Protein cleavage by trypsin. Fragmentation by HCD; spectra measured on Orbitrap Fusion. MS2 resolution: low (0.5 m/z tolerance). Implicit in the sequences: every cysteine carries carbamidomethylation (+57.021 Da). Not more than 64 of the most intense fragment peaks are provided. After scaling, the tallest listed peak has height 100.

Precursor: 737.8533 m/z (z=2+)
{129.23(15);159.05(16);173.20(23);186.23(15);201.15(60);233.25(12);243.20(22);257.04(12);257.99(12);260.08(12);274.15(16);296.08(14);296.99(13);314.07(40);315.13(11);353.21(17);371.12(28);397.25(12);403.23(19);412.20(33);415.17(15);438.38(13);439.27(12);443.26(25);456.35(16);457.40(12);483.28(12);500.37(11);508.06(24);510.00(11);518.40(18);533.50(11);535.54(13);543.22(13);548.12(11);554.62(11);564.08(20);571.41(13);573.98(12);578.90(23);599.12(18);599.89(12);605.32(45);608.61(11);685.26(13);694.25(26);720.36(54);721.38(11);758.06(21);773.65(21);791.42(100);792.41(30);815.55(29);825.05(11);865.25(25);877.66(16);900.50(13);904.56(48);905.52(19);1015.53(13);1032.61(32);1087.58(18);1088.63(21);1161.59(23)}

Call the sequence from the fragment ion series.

In neutral form, the 2+ precursor at m/z 737.8533 has a mass of 1473.692 Da.

Here is the y series, read from the C-terminus and starting from water plus a proton (19.018):
y2 274.15: +255.13 = a gap that fits R + V (order open)
y3 403.23: +129.08 = E
y4 518.40: +115.17 = D
y5 605.32: +86.92 = S
y6 720.36: +115.04 = D
y7 791.42: +71.06 = A
y8 904.56: +113.14 = L/I
y9 1032.61: +128.05 = K/Q
y10 1161.59: +128.98 = E
Delta mass, final y ion to intact peptide (MH+): 313.11 = residues not identified by this step

In the b series, reading runs from the N-terminus and begins at a proton (1.007):
b2 201.15: +200.14 = a gap that fits A + E, or L/I + S, or T + V (order open)
b3 314.07: +112.92 = L/I
b4 443.26: +129.19 = E
b5 571.41: +128.15 = K/Q

So far the sequence reads [200.14]LE(K/Q)LADSDE[255.13], with masses in place of the unread parts. Any L could be I.

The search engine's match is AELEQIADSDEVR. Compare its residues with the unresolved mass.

200.14 Da is AE, whose residues add up to 200.080.
255.13 Da is VR, whose residues add up to 255.170.
Calculated mass 1473.695 Da; observed 1473.692 Da.

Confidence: 0.99
Peak annotations: y2 +VR (274.15), y3 +E (403.23), y4 +D (518.40), y5 +S (605.32), y6 +D (720.36), y7 +A (791.42), y8 +I (904.56), y9 +Q (1032.61), y10 +E (1161.59), b2 +AE (201.15), b3 +L (314.07), b4 +E (443.26), b5 +Q (571.41), y9-NH3 (1015.53), a2 (173.20), a4 (415.17), y6 M+1 (721.38), y7 M+1 (792.41), y8 M+1 (905.52)